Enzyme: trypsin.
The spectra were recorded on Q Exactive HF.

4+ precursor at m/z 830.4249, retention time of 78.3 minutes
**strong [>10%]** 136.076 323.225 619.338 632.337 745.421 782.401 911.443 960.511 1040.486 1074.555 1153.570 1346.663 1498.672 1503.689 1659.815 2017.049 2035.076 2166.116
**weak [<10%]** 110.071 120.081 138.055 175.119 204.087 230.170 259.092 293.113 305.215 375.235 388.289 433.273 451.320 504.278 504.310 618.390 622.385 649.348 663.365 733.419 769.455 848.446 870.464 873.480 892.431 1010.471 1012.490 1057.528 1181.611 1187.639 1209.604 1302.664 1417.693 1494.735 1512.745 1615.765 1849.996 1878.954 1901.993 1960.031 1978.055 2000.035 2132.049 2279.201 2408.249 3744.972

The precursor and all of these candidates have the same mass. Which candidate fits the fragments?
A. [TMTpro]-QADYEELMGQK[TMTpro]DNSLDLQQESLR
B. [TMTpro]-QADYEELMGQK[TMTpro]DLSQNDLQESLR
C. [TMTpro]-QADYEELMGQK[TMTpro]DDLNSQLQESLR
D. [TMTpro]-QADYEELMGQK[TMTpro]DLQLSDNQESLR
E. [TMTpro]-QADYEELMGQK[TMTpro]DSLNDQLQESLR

C fits best.

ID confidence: confident
Explained peaks:
175.12 → y1
375.24 → y3
504.28 → y4
632.34 → y5
745.42 → y6
873.48 → y7
960.51 → y8
1074.56 → y9
1187.64 → y10
1302.66 → y11
1417.69 → y12
1850.00 → y13
1978.06 → y14
2035.08 → y15
2166.12 → y16
2279.20 → y17
2408.25 → y18
433.27 → b1
504.31 → b2
619.34 → b3
782.40 → b4
911.44 → b5
1040.49 → b6
1153.57 → b7
1901.99 → b11
2132.05 → b13
1057.53 → y9-NH3
1960.03 → y14-H2O
1012.49 → a6
259.09 → EE internal
293.11 → YE internal
618.39 → GQK[TMTpro] internal
663.37 → K[TMTpro]DD internal
733.42 → GQK[TMTpro]D internal
136.08 → immonium Y
305.22 → cleaved tag